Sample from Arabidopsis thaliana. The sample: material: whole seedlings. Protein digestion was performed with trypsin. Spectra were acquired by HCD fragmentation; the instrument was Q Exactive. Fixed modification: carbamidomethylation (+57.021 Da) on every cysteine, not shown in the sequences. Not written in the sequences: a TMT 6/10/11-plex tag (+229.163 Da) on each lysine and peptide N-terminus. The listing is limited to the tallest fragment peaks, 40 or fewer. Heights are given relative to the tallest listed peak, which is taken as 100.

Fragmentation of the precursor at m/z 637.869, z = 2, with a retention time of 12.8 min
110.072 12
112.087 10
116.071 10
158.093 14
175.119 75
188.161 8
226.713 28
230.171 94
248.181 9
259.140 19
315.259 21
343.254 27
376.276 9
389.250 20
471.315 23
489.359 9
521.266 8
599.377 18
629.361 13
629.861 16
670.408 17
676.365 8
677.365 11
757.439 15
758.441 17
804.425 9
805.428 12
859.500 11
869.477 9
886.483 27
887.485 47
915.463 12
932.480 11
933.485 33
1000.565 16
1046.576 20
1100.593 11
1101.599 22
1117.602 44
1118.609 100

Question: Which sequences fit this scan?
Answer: LQQASELTR
Posterior probability: 0.90
Lower-ranked matches: none close

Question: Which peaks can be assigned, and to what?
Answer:
  112.087 imm(R-NH3)
  158.093 y1-NH3
  175.119 y1
  230.171 tag ion
  259.140 y2-NH3
  315.259 a1
  343.254 b1
  389.250 y3
  471.315 b2
  599.377 b3
  629.361 prec-NH3++
  629.861 prec-NH3++ M+1
  670.408 b4
  676.365 y6
  757.439 b5
  804.425 y7
  886.483 b6
  915.463 y8-NH3
  932.480 y8